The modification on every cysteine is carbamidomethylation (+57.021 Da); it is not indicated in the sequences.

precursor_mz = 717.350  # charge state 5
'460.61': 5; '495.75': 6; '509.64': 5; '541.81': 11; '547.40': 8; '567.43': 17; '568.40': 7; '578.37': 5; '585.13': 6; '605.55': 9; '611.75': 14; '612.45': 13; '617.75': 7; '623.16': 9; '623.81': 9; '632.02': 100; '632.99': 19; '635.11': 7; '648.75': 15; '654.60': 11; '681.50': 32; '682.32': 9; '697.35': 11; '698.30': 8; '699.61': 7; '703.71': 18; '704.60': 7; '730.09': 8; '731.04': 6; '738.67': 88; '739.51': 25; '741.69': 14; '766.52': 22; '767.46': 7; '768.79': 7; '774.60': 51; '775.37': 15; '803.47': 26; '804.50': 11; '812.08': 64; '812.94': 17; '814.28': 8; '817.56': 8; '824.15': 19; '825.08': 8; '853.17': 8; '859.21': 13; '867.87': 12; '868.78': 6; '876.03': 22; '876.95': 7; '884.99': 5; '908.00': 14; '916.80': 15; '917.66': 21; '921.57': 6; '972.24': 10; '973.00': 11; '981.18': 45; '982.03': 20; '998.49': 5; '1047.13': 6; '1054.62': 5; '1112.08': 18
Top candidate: LKLDDIYEGQKEVDGEQFNVEDVDEKPGAFR 99%
Modifications: none | Elemental formula: C157H240N40O56 | Share of listed intensity explained: 48% | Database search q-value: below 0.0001 | Observed mass: 3581.714 Da | Order not fixed by the main ion series: L1-D5, I6-E8, G9-V13, G15-E16, E21-K26, P27-R31
Fragment matches:
| m/z | ion |
|---|---|
| 632.02 | y11++ |
| 738.67 | y13++ |
| 812.08 | y14++ |
| 774.60 | b20+++ |
| 981.18 | b17++ |
| 681.50 | y12++ |
| 876.03 | y15++ |
| 766.52 | b13++ |
| 824.15 | b14++ |
| 567.43 | y10++ or b5-H2O |
| 654.60 | b17+++ |
| 547.40 | y5 |
| 495.75 | b8++ |
| 585.13 | b5 |
| 1054.62 | b18++ |

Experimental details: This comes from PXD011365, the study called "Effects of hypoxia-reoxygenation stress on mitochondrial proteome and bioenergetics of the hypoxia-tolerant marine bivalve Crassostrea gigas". Organism(s): Magallana gigas. Experimental condition: material: gill mitochondria; extract: phosphoprotein-enriched mitochondrial proteins. Proteolytic enzyme: trypsin. Fragmentation method: CID. Low-resolution MS/MS; allow 0.5 m/z on fragment masses.